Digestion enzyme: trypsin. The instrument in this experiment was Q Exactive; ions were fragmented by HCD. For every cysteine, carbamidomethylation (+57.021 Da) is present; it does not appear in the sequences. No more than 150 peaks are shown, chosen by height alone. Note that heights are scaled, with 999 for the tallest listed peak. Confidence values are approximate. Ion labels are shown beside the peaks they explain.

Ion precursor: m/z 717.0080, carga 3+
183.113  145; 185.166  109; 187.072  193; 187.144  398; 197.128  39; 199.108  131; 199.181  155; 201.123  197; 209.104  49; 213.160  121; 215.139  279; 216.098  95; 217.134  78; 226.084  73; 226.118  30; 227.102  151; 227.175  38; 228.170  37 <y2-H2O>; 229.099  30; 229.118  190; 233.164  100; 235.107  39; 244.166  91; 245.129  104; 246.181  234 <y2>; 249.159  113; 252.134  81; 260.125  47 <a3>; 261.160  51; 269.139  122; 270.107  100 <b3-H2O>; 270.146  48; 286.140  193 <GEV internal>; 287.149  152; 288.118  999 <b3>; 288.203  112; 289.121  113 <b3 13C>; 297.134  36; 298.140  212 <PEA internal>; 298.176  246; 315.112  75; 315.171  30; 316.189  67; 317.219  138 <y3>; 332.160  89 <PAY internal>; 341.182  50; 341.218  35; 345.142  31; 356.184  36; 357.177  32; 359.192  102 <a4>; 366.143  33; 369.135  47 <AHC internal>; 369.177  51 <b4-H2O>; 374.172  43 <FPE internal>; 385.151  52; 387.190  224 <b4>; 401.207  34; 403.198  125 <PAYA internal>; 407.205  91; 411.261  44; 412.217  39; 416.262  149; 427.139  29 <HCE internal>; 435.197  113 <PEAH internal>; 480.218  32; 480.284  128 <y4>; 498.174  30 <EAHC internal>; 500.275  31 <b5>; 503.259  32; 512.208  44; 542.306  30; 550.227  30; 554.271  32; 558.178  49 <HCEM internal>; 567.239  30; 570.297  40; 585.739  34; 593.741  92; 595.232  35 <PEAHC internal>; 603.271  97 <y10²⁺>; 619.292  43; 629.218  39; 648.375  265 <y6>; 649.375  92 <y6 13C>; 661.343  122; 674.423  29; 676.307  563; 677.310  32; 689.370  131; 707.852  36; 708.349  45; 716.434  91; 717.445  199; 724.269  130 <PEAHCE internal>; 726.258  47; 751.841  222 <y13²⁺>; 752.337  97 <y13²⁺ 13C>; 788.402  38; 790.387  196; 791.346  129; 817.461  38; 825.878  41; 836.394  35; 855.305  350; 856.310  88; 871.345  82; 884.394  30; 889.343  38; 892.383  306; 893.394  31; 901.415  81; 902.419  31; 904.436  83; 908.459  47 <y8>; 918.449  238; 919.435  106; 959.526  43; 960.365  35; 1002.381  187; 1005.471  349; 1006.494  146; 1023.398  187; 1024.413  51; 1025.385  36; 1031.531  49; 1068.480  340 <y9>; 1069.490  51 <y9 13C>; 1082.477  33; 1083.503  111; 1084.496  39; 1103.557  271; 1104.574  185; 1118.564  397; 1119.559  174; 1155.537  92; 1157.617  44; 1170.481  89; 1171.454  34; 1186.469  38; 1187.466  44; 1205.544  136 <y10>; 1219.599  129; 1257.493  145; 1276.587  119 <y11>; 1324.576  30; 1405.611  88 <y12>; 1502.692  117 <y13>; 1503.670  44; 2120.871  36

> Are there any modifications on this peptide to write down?
No reportable modification.

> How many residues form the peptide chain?
19 residues long.

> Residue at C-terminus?
It is lysine (K).

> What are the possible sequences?
1) TGEVLFPEAHCEMPAYAVK (prob. 99%)

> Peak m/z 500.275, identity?
The peak at m/z 500.275 comes from b5, that is, the first 5 residues (TGEVL), charge 1+.

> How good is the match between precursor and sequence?
Against the calculated m/z of 717.0079, the error is +0.1 ppm.